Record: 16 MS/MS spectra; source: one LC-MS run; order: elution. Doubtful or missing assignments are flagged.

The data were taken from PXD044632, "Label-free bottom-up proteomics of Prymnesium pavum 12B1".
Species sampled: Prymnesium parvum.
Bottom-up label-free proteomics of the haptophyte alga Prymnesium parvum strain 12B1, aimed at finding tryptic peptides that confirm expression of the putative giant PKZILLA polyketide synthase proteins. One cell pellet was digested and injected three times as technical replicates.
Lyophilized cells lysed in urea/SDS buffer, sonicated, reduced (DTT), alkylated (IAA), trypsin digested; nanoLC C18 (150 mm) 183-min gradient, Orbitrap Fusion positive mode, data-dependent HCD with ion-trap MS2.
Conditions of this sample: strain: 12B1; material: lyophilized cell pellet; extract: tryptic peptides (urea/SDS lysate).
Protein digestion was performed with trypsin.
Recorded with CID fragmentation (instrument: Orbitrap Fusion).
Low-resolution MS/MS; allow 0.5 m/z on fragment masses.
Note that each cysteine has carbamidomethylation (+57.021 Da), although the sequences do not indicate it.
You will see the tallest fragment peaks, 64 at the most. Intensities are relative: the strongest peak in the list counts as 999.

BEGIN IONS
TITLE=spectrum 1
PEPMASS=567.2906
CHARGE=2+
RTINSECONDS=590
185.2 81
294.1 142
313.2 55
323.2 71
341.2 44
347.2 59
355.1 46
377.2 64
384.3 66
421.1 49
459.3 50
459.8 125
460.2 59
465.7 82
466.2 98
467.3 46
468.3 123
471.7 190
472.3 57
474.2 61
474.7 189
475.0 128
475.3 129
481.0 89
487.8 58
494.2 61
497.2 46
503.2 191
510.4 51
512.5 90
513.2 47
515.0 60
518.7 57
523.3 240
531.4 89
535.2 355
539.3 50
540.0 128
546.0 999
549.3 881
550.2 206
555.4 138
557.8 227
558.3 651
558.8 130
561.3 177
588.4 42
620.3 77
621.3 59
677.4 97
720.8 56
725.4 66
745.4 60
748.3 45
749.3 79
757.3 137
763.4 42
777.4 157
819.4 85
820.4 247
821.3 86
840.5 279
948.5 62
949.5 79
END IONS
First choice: LAAGTGASQTEK
Certainty: tentative
Peak annotations: 377.2 [y(3)+], 949.5 [y(10)+], 475.3 [y(10)++], 185.2 [b(2)+], 313.2 [b(4)+], 757.3 [b(9)+], 840.5 [b(10)-H2O+], 558.3 [prec-H2O++]

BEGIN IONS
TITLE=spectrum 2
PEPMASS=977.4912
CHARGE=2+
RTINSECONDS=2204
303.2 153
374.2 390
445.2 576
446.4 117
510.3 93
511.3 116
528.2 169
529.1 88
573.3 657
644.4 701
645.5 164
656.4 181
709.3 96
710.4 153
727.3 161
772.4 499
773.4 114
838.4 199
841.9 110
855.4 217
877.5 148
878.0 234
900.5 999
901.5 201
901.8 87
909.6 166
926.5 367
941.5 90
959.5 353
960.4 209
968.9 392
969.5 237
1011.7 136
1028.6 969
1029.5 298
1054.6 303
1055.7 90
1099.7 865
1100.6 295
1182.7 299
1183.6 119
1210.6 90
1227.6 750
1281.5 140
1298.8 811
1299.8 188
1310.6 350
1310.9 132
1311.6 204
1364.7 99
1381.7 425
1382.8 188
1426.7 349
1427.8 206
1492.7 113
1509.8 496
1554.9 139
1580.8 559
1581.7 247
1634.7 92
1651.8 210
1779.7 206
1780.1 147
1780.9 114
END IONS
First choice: LSAQQQAQAQQQAQAAQR
Certainty: firm
Matched intensity: 86%
Peak annotations: 303.2 [y(2)+], 374.2 [y(3)+], 445.2 [y(4)+], 573.3 [y(5)+], 644.4 [y(6)+], 772.4 [y(7)+], 900.5 [y(8)+], 1028.6 [y(9)+], 1099.7 [y(10)+], 1227.6 [y(11)+], 1298.8 [y(12)+], 1426.7 [y(13)+], 1554.9 [y(14)+], 841.9 [y(15)++], 877.5 [y(16)++], 528.2 [b(5)+], 656.4 [b(6)+], 727.3 [b(7)+], 855.4 [b(8)+], 926.5 [b(9)+], 1054.6 [b(10)+], 1182.7 [b(11)+], 1310.6 [b(12)+], 1381.7 [b(13)+], 1509.8 [b(14)+], 1580.8 [b(15)+], 1651.8 [b(16)+], 1210.6 [y(11)-NH3+], 510.3 [b(5)-H2O+], 511.3 [b(5)-NH3+], 709.3 [b(7)-H2O+], 710.4 [b(7)-NH3+], 838.4 [b(8)-NH3+], 1364.7 [b(13)-NH3+], 1492.7 [b(14)-NH3+], 1634.7 [b(16)-NH3+], 968.9 [prec-H2O++], 446.4 [y(4)+ isotope], 645.5 [y(6)+ isotope], 773.4 [y(7)+ isotope], 901.5 [y(8)+ isotope], 1029.5 [y(9)+ isotope], 1055.7 [b(10)+ isotope], 1100.6 [y(10)+ isotope], 1183.6 [b(11)+ isotope], 1299.8 [y(12)+ isotope], 1382.8 [b(13)+ isotope], 1427.8 [y(13)+ isotope], 1581.7 [b(15)+ isotope]

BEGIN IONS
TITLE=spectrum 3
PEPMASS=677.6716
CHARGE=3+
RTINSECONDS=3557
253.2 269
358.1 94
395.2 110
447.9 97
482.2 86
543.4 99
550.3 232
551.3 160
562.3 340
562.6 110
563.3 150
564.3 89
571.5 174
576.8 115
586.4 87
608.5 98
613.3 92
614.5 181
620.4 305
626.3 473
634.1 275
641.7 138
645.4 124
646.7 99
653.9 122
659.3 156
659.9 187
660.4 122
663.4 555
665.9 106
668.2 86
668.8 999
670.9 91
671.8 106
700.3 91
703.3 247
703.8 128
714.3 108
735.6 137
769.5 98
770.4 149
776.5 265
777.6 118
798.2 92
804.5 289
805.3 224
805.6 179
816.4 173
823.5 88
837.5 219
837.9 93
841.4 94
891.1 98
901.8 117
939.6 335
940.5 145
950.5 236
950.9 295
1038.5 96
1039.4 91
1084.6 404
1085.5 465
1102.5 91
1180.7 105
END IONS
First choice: MPESQKDIYYITGETKK
Certainty: firm
Matched intensity: 32%
Peak annotations: 253.2 [y(4)++], 562.3 [y(5)+], 663.4 [y(6)+], 776.5 [y(7)+], 939.6 [y(8)+], 608.5 [y(10)++], 665.9 [y(11)++], 837.5 [y(14)++], 950.5 [y(16)++], 358.1 [b(3)+], 816.4 [b(7)+], 735.6 [b(12)++], 645.4 [y(6)-H2O+], 1085.5 [y(9)-NH3+], 671.8 [prec-H2O+++], 777.6 [y(7)+ isotope], 940.5 [y(8)+ isotope]

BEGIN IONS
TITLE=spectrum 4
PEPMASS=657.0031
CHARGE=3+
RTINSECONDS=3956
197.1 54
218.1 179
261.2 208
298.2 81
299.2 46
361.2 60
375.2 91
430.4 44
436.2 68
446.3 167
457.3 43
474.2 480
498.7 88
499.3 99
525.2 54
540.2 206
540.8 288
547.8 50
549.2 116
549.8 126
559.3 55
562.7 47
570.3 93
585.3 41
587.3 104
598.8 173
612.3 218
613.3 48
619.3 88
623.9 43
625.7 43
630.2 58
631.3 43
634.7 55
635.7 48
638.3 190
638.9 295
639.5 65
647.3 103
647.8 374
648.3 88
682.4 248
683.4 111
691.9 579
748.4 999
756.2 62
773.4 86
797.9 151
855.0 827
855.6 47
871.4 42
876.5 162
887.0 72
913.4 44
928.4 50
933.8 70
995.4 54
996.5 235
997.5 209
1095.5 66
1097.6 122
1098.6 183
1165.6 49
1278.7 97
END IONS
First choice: IM(ox)NVIGEPIDERGPVDAK
Certainty: firm
Matched intensity: 56%
Peak annotations: 218.1 [y(2)+], 871.4 [y(8)+], 598.8 [y(11)++], 691.9 [y(13)++], 748.4 [y(14)++], 499.3 [y(14)+++], 797.9 [y(15)++], 855.0 [y(16)++], 928.4 [y(17)++], 619.3 [y(17)+++], 261.2 [b(2)+], 375.2 [b(3)+], 474.2 [b(4)+], 587.3 [b(5)+], 773.4 [b(7)+], 1098.6 [b(10)+], 549.8 [b(10)++], 876.5 [b(16)++], 457.3 [b(4)-NH3+], 540.8 [b(10)-H2O++], 446.3 [a(4)+], 559.3 [a(5)+], 570.3 [b(5)-NH3+ or y(16)+++]

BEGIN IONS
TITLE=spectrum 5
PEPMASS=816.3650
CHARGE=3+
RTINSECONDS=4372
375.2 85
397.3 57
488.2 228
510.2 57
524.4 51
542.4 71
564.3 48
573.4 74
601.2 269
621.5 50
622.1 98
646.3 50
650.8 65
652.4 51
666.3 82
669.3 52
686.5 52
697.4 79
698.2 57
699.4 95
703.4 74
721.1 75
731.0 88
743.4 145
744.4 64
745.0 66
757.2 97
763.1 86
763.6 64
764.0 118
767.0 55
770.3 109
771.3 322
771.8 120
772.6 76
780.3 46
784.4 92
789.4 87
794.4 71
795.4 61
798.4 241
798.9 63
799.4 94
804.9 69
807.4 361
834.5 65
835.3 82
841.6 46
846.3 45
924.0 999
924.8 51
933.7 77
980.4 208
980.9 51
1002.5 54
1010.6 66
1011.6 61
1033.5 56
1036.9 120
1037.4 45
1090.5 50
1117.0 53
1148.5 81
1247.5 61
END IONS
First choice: DVCLIPVSAHGTNPASAAM(ox)CGM(ox)R
Certainty: good
Matched intensity: 32%
Peak annotations: 757.2 [y(6)+], 924.0 [y(18)++], 980.4 [y(19)++], 1036.9 [y(20)++], 1117.0 [y(21)++], 375.2 [b(3)+], 488.2 [b(4)+], 601.2 [b(5)+], 767.0 [b(15)++]

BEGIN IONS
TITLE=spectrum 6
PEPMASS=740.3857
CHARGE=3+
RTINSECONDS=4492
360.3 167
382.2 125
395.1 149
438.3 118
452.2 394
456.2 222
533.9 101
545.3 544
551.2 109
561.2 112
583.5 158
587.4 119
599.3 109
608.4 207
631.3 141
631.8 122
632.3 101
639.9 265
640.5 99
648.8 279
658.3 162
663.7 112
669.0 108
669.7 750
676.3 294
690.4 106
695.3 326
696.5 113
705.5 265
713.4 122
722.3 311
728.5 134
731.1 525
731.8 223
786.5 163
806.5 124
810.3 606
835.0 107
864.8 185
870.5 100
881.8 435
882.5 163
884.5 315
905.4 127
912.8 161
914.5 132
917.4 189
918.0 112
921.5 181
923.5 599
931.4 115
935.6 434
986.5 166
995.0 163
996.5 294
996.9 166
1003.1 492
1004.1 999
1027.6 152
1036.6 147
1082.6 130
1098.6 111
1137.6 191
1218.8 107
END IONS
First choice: LVPDKSNNTLTIIDSGVGM(ox)TK
Certainty: firm
Matched intensity: 45%
Peak annotations: 395.1 [y(3)+], 452.2 [y(4)+], 551.2 [y(5)+], 608.4 [y(6)+], 695.3 [y(7)+], 810.3 [y(8)+], 923.5 [y(9)+], 1137.6 [y(11)+], 676.3 [y(13)++], 1004.1 [y(19)++], 669.7 [y(19)+++], 1082.6 [b(10)+], 648.8 [b(12)++], 705.5 [b(13)++], 806.5 [b(15)++], 835.0 [b(16)++], 884.5 [b(17)++], 986.5 [b(19)++], 905.4 [y(9)-H2O+], 583.5 [b(11)-H2O++], 639.9 [b(12)-H2O++]

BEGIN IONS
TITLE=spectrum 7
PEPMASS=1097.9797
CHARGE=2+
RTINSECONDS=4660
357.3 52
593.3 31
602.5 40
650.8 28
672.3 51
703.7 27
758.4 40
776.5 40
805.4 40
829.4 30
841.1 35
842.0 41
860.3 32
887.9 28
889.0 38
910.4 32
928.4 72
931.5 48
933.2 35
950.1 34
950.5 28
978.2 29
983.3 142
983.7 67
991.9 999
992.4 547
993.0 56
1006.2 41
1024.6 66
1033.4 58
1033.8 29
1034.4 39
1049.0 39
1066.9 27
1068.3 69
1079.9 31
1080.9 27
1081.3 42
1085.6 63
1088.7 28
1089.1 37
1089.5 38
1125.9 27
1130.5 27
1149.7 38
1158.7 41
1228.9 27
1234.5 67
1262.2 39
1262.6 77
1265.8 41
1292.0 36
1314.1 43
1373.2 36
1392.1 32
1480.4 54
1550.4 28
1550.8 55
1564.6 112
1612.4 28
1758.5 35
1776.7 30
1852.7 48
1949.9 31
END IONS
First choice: VIPGFMCQGGDFTNHDGTGGK
Certainty: good
Matched intensity: 35%
Peak annotations: 1033.4 [y(10)+], 1262.6 [y(13)+], 1550.8 [y(15)+], 991.9 [y(19)++], 805.4 [b(7)+], 1776.7 [b(16)+], 1130.5 [y(11)-H2O+], 983.3 [y(19)-H2O++], 1089.1 [prec-H2O++]

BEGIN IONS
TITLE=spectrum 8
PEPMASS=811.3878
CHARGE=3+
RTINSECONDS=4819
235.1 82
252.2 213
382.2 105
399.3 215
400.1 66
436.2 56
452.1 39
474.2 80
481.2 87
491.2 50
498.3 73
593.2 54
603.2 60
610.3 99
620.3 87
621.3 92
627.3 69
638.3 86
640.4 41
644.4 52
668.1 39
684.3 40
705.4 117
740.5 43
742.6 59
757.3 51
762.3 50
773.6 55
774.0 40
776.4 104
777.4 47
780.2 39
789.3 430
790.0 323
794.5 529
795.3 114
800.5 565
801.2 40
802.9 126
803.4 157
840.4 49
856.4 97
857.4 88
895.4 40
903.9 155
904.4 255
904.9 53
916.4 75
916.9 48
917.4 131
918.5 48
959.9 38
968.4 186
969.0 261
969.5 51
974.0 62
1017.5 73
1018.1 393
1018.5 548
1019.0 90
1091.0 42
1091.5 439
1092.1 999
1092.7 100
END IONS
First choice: NHFVEGGDAGNREEYINELIR
Certainty: good
Matched intensity: 24%
Peak annotations: 644.4 [y(5)+], 668.1 [y(10)++], 789.3 [y(13)++], 903.9 [y(16)++], 968.4 [y(17)++], 1017.5 [y(18)++], 252.2 [b(2)+], 399.3 [b(3)+], 498.3 [b(4)+], 627.3 [b(5)+], 684.3 [b(6)+], 856.4 [b(8)+], 740.5 [y(6)-NH3+], 235.1 [b(2)-NH3+], 382.2 [b(3)-NH3+], 481.2 [b(4)-NH3+], 610.3 [b(5)-NH3+], 400.1 [b(3)+ isotope]

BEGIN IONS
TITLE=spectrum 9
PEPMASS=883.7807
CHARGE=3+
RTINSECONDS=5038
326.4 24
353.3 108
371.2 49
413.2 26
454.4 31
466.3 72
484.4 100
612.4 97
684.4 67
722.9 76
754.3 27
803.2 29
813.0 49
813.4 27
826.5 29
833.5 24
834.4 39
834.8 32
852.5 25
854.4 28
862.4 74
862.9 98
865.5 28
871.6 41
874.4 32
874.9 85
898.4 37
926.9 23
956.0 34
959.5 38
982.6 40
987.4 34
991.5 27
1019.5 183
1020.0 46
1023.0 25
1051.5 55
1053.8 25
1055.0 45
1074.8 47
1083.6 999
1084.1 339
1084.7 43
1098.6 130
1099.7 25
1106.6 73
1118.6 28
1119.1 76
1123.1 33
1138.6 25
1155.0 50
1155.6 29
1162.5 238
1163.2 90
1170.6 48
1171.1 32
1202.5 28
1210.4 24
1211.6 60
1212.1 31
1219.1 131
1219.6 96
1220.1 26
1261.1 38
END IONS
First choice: not identified

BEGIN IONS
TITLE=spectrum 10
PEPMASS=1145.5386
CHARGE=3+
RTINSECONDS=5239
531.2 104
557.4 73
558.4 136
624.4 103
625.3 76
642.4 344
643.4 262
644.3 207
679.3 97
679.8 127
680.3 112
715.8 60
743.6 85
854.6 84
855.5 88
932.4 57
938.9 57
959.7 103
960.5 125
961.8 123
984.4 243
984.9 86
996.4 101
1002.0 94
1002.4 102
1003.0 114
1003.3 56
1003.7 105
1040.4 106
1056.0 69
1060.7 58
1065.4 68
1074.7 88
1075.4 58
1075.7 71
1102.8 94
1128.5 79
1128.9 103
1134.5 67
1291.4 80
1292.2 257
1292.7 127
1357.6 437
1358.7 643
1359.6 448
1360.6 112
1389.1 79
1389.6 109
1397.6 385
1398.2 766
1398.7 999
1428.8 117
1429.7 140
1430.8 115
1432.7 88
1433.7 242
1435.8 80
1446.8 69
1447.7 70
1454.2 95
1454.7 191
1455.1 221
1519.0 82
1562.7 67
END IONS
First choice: ATLDKLPDWNYDGSSTNQAPGEDSEVIMKPR
Certainty: good
Matched intensity: 23%
Peak annotations: 531.2 [y(4)+], 743.6 [y(6)+], 959.7 [y(8)+], 1074.7 [y(9)+], 1357.6 [y(12)+], 679.3 [y(12)++], 1428.8 [y(13)+], 1002.4 [y(19)++], 1291.4 [y(23)++], 1397.6 [y(25)++], 1454.2 [y(26)++], 642.4 [b(6)+], 1040.4 [b(9)+], 1432.7 [b(12)+], 624.4 [b(6)-H2O+]

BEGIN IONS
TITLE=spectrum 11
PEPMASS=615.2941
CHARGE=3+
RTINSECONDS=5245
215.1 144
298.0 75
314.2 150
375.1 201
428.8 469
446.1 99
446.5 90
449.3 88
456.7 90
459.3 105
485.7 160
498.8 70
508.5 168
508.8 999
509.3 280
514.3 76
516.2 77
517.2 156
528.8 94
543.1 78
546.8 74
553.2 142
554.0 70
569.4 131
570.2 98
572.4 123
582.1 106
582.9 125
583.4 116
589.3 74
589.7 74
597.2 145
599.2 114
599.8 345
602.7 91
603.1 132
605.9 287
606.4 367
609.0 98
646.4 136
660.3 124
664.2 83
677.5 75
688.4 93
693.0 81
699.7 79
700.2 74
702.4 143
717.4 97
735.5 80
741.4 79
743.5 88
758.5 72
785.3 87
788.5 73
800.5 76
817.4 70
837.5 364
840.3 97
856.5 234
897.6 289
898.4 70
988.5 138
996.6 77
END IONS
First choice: AEASAAAAAAAAEAAEAAEAR
Certainty: firm
Matched intensity: 26%
Peak annotations: 375.1 [y(3)+], 517.2 [y(5)+], 646.4 [y(6)+], 717.4 [y(7)+], 788.5 [y(8)+], 459.3 [y(9)++], 988.5 [y(10)+], 743.5 [y(17)++], 572.4 [b(7)+], 856.5 [b(11)+], 428.8 [b(11)++], 528.8 [b(13)++], 599.8 [b(15)++], 700.2 [b(17)++], 735.5 [b(18)++]

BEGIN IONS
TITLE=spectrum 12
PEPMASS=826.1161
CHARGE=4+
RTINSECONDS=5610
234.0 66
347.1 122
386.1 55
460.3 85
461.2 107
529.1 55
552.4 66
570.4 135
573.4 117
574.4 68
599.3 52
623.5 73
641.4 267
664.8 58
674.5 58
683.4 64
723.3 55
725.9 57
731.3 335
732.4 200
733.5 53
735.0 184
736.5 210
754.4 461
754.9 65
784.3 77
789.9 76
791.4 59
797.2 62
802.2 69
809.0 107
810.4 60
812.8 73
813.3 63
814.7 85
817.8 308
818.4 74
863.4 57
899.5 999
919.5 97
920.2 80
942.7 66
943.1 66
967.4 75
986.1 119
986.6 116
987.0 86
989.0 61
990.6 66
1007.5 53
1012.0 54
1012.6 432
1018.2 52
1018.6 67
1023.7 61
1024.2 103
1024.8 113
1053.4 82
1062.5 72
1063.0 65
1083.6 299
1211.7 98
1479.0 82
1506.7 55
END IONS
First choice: EAEGCDCLQGFNM(ox)THSLGGGTGSGMGTLLISK
Certainty: fair
Also possible: EAEGCDCLQGFNMTHSLGGGTGSGM(ox)GTLLISK - speculative
The fragments leave the site open.
Peak annotations under the best match: 234.0 [y(2)+], 347.1 [y(3)+], 460.3 [y(4)+], 573.4 [y(5)+], 674.5 [y(6)+], 731.3 [y(7)+], 919.5 [y(9)+], 641.4 [y(20)+++], 1018.2 [y(21)++], 1012.6 [b(18)++], 529.1 [b(5)-H2O+], 1211.7 [b(24)-H2O++], 732.4 [y(7)+ isotope]

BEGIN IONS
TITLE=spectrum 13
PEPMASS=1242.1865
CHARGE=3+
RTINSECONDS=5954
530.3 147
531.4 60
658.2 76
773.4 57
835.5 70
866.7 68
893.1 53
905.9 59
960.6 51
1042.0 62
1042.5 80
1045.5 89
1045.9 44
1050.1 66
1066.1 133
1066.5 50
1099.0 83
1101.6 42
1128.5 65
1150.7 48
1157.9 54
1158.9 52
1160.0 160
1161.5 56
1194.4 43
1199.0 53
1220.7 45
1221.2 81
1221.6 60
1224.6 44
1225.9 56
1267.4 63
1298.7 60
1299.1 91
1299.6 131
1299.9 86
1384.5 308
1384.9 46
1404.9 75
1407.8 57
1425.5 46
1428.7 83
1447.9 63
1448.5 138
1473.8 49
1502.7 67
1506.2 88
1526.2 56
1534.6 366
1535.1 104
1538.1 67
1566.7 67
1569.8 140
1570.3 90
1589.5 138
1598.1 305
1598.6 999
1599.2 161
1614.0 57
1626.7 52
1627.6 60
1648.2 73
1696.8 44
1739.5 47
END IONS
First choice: SDLDVGAGDQGIMFGYASDETENCM(ox)PLTHM(ox)MATK
Certainty: tentative
Also possible: SDLDVGAGDQGIMFGYASDETENCM(ox)PLTHMM(ox)ATK - tentative
The fragments leave the site open.
Peak annotations under the best match: 835.5 [y(7)+], 1045.5 [y(9)+], 1696.8 [y(14)+], 1050.1 [y(18)++], 1160.0 [y(20)++], 1299.1 [y(22)++], 1384.5 [y(24)++], 1448.5 [y(25)++], 1534.6 [y(27)++], 1569.8 [y(28)++], 1598.6 [y(29)++], 1099.0 [y(30)+++], 530.3 [b(5)+], 658.2 [b(7)+], 1128.5 [b(12)+], 1626.7 [b(16)+], 893.1 [b(18)++], 1589.5 [y(29)-H2O++ or y(29)-NH3++], 531.4 [b(5)+ isotope], 1627.6 [b(16)+ isotope]

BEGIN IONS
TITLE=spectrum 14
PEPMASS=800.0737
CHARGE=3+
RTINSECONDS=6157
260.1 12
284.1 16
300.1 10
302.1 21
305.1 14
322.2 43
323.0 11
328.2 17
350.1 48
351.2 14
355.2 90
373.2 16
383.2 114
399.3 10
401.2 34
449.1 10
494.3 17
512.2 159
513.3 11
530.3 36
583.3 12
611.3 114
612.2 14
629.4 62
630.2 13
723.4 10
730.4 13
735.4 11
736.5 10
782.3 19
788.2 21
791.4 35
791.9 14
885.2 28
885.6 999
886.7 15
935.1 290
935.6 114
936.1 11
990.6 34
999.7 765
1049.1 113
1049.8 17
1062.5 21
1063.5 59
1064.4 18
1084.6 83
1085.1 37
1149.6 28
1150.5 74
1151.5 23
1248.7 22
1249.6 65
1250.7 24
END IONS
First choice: ETAVEVPNVTWEDIGGLEGVKR
Certainty: good
Matched intensity: 73%
Peak annotations: 885.6 [y(16)++], 935.1 [y(17)++], 999.7 [y(18)++], 1049.1 [y(19)++], 1084.6 [y(20)++], 302.1 [b(3)+], 401.2 [b(4)+], 530.3 [b(5)+], 629.4 [b(6)+], 383.2 [b(4)-H2O+], 512.2 [b(5)-H2O+], 611.3 [b(6)-H2O+], 513.3 [b(5)-H2O+ isotope], 612.2 [b(6)-H2O+ isotope], 630.2 [b(6)+ isotope]

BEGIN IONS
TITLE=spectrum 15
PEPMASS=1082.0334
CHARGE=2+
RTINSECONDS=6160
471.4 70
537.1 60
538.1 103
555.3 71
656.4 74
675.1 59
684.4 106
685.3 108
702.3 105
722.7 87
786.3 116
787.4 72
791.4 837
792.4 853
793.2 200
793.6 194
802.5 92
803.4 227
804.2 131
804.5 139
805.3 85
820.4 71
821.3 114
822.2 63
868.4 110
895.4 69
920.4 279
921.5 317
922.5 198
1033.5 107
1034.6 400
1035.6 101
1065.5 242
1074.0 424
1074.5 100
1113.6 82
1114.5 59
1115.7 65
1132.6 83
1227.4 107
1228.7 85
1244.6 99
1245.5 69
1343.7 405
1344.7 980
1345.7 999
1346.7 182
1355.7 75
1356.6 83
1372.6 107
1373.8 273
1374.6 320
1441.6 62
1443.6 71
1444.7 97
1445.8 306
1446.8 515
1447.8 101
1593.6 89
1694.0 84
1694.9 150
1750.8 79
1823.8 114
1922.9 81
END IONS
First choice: QNVETFTPNVIEPSFGIDR
Certainty: good
Matched intensity: 35%
Peak annotations: 791.4 [y(7)+], 920.4 [y(8)+], 1033.5 [y(9)+], 1132.6 [y(10)+], 1343.7 [y(12)+], 1444.7 [y(13)+], 722.7 [y(13)++], 471.4 [b(4)+], 820.4 [b(7)+], 1372.6 [b(12)+], 1115.7 [y(10)-NH3+], 555.3 [b(5)-NH3+], 702.3 [b(6)-NH3+], 802.5 [b(7)-H2O+], 803.4 [b(7)-NH3+], 1113.6 [b(10)-NH3+], 1355.7 [b(12)-NH3+], 792.4 [a(7)+], 1441.6 [a(13)+], 1074.0 [prec-NH3++], 804.2 [b(7)-NH3+ isotope]

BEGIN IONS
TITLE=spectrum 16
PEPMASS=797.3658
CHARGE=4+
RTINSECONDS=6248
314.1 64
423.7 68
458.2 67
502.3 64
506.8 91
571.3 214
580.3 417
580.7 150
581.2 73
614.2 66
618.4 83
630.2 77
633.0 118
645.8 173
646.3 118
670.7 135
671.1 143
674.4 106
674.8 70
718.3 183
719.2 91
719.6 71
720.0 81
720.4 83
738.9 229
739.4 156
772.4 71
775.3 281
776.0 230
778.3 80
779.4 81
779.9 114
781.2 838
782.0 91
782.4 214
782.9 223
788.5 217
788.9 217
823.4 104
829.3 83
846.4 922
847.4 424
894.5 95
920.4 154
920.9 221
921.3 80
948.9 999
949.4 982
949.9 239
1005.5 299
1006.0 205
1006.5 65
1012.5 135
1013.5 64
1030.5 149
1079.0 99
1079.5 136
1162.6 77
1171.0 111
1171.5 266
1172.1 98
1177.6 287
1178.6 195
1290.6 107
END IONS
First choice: CPEALFQPSFLGM(ox)ESPGVHETTYNSIMK
Certainty: good
Matched intensity: 48%
Peak annotations: 782.9 [y(14)++], 920.9 [y(16)++], 614.2 [y(16)+++], 948.9 [y(17)++], 1005.5 [y(18)++], 1079.5 [y(19)++], 720.0 [y(19)+++], 1171.5 [y(21)++], 781.2 [y(21)+++], 458.2 [b(4)+], 571.3 [b(5)+], 718.3 [b(6)+], 846.4 [b(7)+], 423.7 [b(7)++], 1030.5 [b(9)+], 1177.6 [b(10)+], 1290.6 [b(11)+], 1012.5 [b(9)-H2O+], 719.2 [b(6)+ isotope], 847.4 [b(7)+ isotope], 1178.6 [b(10)+ isotope]